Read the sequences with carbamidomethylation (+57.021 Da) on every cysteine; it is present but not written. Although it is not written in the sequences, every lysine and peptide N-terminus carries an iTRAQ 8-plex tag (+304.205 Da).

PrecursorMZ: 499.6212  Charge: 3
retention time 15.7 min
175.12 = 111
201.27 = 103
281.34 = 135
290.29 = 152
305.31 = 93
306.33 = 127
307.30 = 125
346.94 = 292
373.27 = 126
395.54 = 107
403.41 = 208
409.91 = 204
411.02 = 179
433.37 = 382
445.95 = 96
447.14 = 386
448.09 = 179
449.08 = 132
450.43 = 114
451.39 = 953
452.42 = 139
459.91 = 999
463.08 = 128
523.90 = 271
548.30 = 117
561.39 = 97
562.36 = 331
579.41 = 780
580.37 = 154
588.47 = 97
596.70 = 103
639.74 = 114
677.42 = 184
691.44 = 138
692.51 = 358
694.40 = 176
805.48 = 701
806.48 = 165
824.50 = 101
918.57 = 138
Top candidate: QDEQLQK
Match confidence: 99%
Modifications: only the fixed ones | Molecular formula: C50[13C]14H109N17[15N]2O21 | Precursor error: -2.5 ppm | Share of listed intensity explained: 64% | Bond coverage: 6 of 6 | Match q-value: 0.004 | Protein: Clathrin light chain A (Clta, P08081) | Measured neutral mass: 1495.842 Da | Order not shown by the fragments: none
Explained peaks: y2++ at 290.29, y3++ at 346.94, b4++ at 403.41, b1 at 433.37, y1 at 451.39, y1 M+1 at 452.42, b5++ at 459.91, b6++ or y6-H2O++ at 523.90, b2 at 548.30, y2-H2O at 561.39, y2 at 579.41, y2 M+1 at 580.37, b3 at 677.42, y3 at 692.51, b4 at 805.48, b4 M+1 at 806.48, b5 at 918.57

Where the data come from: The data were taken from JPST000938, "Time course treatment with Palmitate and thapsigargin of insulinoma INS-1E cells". The biological material was derived from Rattus rattus. Experimental condition: material: INS-1E insulinoma cells; strain: INS-1E. Protein cleavage by trypsin. For these measurements the instrument was LTQ Orbitrap Velos and fragmentation was done by CID. Low-resolution MS/MS; allow 0.5 m/z on fragment masses.